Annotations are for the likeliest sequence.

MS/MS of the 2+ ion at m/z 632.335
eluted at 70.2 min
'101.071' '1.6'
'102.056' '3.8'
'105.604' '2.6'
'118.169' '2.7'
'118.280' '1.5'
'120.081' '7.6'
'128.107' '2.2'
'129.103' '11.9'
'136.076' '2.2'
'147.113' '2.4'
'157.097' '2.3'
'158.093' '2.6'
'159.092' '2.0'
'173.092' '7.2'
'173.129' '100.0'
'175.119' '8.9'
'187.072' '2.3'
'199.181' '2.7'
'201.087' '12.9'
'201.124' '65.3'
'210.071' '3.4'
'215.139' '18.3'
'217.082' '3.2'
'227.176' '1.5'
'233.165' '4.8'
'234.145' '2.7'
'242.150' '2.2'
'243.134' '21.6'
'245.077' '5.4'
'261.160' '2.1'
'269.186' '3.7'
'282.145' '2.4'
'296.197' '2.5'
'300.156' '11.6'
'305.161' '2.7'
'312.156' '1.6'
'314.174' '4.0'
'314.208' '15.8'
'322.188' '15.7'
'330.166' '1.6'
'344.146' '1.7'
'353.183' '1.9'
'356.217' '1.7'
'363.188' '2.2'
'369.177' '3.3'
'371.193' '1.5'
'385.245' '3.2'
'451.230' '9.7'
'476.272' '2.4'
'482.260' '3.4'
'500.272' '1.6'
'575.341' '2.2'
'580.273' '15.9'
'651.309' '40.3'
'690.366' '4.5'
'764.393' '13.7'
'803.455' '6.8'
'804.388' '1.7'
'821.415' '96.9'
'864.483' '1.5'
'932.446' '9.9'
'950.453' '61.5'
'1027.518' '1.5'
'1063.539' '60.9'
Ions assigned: 175.119 (y1+) | 322.188 (y2+) | 451.230 (y3+) | 580.273 (y4+) | 651.309 (y5+) | 764.393 (y6+) | 821.415 (y7+) | 950.453 (y8+) | 1063.539 (y9+) | 201.124 (b2+) | 314.208 (b3+) | 500.272 (b5+) | 158.093 (y1-NH3+) | 305.161 (y2-NH3+) | 804.388 (y7-NH3+) | 932.446 (y8-H2O+) | 296.197 (b3-H2O+) | 482.260 (b5-H2O+) | 173.129 (a2+) | 173.092 (int(AE-CO)) | 187.072 (int(EG)) | 199.181 (int(IL-CO)) | 201.087 (int(AE)) | 215.139 (int(LE-CO)) | 227.176 (int(IL)) | 242.150 (int(GLA)) | 243.134 (int(LE)) | 282.145 (int(LEG-H2O)) | 300.156 (int(LEG)) | 314.174 (int(LAE)) | 356.217 (int(ILE)) | 371.193 (int(EGLA)) | 102.056 (immonium E) | 120.081 (immonium F)
Proposed peptide: SILEGLAEEFR
Confidence in the match: secure, 99%
Also possible: none close
Molecular formula: C56H90N14O19
Calculated mass: 1262.6507 Da
Bonds covered: 9 of 10
Observed mass: 1262.655 Da
Cleavage: one end was not made by the enzyme

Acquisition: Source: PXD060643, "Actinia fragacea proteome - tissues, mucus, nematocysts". Derived from Actinia fragacea. The sample: extract: SDT buffer protein extract, trypsin digest. Digestion was done with trypsin. Run on Q Exactive HF, fragmented with HCD.